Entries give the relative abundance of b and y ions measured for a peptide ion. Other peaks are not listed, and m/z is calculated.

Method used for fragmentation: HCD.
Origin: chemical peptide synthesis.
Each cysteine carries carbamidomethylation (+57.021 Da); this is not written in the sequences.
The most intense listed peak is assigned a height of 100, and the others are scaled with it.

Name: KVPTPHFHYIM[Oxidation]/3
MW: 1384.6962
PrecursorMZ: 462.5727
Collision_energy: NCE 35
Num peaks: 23
166.053 100 y1
228.171 15 b2
279.137 22 y2
325.223 1 b3
330.695 1 b6(2+)
404.229 1 b7(2+)
426.271 3 b4
432.197 9 y6(2+)
442.201 6 y3
472.759 10 b8(2+)
480.723 27 y7(2+)
531.247 3 y8(2+)
554.290 4 b9(2+)
579.260 7 y4
579.774 7 y9(2+)
629.308 1 y10(2+)
660.383 1 b6
726.328 8 y5
807.451 3 b7
863.387 6 y6
944.510 2 b8
960.440 16 y7
1061.487 2 y8

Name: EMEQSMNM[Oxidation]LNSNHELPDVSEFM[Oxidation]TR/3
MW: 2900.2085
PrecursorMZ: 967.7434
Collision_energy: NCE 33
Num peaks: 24
175.119 15 y1
212.105 3 y3(2+)
261.090 35 b2
276.167 6 y2
390.133 11 b3
423.202 4 y3
549.250 13 y9(2+)
570.270 12 y4
605.224 6 b5
699.313 15 y5
786.345 29 y6
795.865 4 y13(2+)
839.380 5 y14(2+)
885.413 28 y7
896.402 10 y15(2+)
952.944 9 y16(2+)
1000.440 11 y8
1026.462 5 y17(2+)
1083.483 7 y18(2+)
1097.493 100 y9
1192.519 14 y20(2+)
1210.577 26 y10
1339.620 14 y11
1476.679 9 y12

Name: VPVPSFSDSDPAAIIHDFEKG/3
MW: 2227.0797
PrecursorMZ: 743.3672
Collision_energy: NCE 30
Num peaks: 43
197.128 100 b2
204.134 19 y2
296.197 33 b3
333.177 4 y3
366.669 8 y6(2+)
393.250 3 b4
423.211 8 y7(2+)
479.753 5 y8(2+)
480.245 12 y4
515.272 7 y9(2+)
550.790 2 y10(2+)
595.272 15 y5
599.317 32 y11(2+)
627.350 4 b6
656.830 2 y12(2+)
700.346 3 y13(2+)
732.331 32 y6
757.860 2 y14(2+)
801.376 6 y15(2+)
829.409 4 b8
845.415 28 y7
874.910 9 y16(2+)
874.928 9 b17(2+)
916.441 2 b9
918.426 8 y17(2+)
948.462 1 b18(2+)
958.499 16 y8
966.952 54 y18(2+)
1012.984 4 b19(2+)
1016.487 6 y19(2+)
1029.536 13 y9
1031.468 31 b10
1065.013 1 y20(2+)
1100.573 5 y10
1197.626 22 y11
1270.595 5 b13
1312.653 3 y12
1383.679 2 b14
1399.685 3 y13
1514.712 1 y14
1601.744 2 y15
1748.813 1 y16
1748.849 1 b17

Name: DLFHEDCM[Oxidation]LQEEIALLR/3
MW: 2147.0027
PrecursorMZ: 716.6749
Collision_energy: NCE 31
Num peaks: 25
175.119 18 y1
229.118 9 b2
288.203 13 y2
293.208 1 y5(2+)
401.287 17 y3
459.177 11 b7(2+)
472.324 53 y4
513.246 7 b4
532.694 19 b8(2+)
585.408 46 y5
589.236 5 b9(2+)
616.339 1 y10(2+)
642.288 9 b5
653.266 4 b10(2+)
714.451 53 y6
717.787 7 b11(2+)
757.315 13 b6
782.308 1 b12(2+)
843.493 100 y7
917.346 30 b7
971.552 41 y8
1064.381 52 b8
1084.636 11 y9
1177.465 21 b9
1305.524 3 b10

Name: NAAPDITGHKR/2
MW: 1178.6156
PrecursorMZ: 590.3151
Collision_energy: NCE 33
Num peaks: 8
175.119 12 y1
186.087 23 b2
257.124 21 b3
462.257 49 y8(2+)
497.775 13 y9(2+)
598.342 13 y5
711.426 14 y6
923.506 100 y8

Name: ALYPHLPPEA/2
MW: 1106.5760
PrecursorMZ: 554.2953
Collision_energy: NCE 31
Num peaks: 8
185.128 33 b2
316.150 20 y3
348.197 18 b6(2+)
413.203 100 y4
695.388 19 b6
760.399 29 y7
792.440 9 b7
923.462 12 y8

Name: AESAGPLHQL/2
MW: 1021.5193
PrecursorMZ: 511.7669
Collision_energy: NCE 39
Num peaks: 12
132.102 11 y1
201.087 100 b2
260.160 17 y2
288.119 18 b3
304.182 18 y5(2+)
332.692 6 y6(2+)
397.219 95 y3
510.303 9 y4
607.356 33 y5
664.378 60 y6
735.415 12 y7
822.447 30 y8

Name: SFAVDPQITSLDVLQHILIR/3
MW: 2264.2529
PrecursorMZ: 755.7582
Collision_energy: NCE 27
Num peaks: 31
175.119 5 y1
235.108 50 b2
288.203 2 y2
306.145 54 b3
326.219 1 y5(2+)
401.287 5 y3
405.213 9 b4
496.324 1 y8(2+)
514.371 3 y4
520.240 8 b5
553.838 1 y9(2+)
610.380 1 y10(2+)
651.430 5 y5
653.896 3 y11(2+)
704.420 9 y12(2+)
760.962 8 y13(2+)
779.489 5 y6
824.991 5 y14(2+)
858.436 1 b8
873.517 100 y15(2+)
892.573 6 y7
931.031 59 y16(2+)
980.565 27 y17(2+)
991.641 4 y8
1016.083 39 y18(2+)
1106.668 6 y9
1219.752 2 y10
1306.784 4 y11
1407.832 8 y12
1520.916 2 y13
1648.974 1 y14

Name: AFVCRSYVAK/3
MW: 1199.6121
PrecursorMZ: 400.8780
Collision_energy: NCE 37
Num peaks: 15
147.113 100 y1
218.150 69 y2
219.113 28 b2
317.218 8 y3
442.226 15 y7(2+)
480.282 1 y4
491.761 16 y8(2+)
565.295 2 y9(2+)
567.314 2 y5
634.313 1 b5
721.345 2 b6
723.415 5 y6
883.445 17 y7
982.514 2 y8
983.477 4 b8

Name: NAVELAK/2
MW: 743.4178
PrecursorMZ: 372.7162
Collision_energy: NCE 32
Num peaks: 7
147.113 100 y1
186.087 55 b2
218.150 6 y2
414.198 53 b4
460.277 11 y4
559.345 26 y5
630.382 12 y6

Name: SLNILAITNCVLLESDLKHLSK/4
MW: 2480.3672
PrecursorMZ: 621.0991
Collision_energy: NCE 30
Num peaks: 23
147.113 22 y1
201.123 64 b2
234.145 13 y2
315.166 49 b3
428.250 29 b4
484.288 23 y4
528.788 21 y9(2+)
541.334 20 b5
585.330 45 y10(2+)
612.383 52 y5
641.872 100 y11(2+)
691.406 48 y12(2+)
725.456 21 b7
725.467 21 y6
771.421 71 y13(2+)
828.443 47 y14(2+)
878.967 55 y15(2+)
927.526 43 y8
935.509 27 y16(2+)
971.027 32 y17(2+)
1027.569 26 y18(2+)
1056.568 25 y9
1169.652 15 y10

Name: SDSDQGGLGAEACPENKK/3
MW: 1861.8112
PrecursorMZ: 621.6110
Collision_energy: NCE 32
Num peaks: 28
147.113 9 y1
203.066 78 b2
275.208 3 y2
290.098 12 b3
308.177 5 y5(2+)
388.192 5 y6(2+)
389.251 9 y3
405.125 12 b4
423.711 5 y7(2+)
488.232 8 y8(2+)
523.750 6 y9(2+)
533.184 5 b5
552.261 32 y10(2+)
608.803 14 y11(2+)
615.346 59 y5
637.314 24 y12(2+)
665.825 100 y13(2+)
729.854 30 y14(2+)
775.377 28 y6
787.367 20 y15(2+)
830.883 51 y16(2+)
846.414 27 y7
888.397 9 y17(2+)
975.456 19 y8
1046.494 7 y9
1103.515 28 y10
1216.599 5 y11
1330.642 5 y13

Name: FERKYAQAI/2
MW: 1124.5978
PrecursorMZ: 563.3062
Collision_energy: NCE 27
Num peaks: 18
132.102 12 y1
203.139 21 y2
277.118 8 b2
331.198 6 y3
362.692 2 b5(2+)
398.211 8 b6(2+)
402.235 3 y4
425.251 17 y7(2+)
433.219 7 b3
462.240 32 b7(2+)
497.759 100 b8(2+)
561.314 8 b4
693.393 3 y6
724.378 15 b5
795.415 29 b6
849.494 5 y7
923.473 27 b7
994.510 6 b8